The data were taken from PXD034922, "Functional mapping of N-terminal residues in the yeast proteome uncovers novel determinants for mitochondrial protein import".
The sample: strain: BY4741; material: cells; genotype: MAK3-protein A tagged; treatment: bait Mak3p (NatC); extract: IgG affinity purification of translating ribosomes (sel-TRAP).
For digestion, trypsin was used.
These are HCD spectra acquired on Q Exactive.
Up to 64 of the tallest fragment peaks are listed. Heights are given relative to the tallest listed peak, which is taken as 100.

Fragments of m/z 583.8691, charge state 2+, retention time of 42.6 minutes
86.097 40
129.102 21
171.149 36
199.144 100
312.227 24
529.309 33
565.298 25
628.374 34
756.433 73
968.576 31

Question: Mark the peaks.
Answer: 86.097 immonium L/I | 171.149 a2 | 199.144 b2 | 312.227 b3 | 529.309 y5 | 628.374 y6 | 756.433 y7 | 968.576 y9

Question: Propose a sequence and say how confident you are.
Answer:
  VVLVQVAVPSR (99%)

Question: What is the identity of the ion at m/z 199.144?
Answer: The ion b2 accounts for m/z 199.144: the first 2 residues (VV), charge 1+.

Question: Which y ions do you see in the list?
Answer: y5, y6, y7 and y9.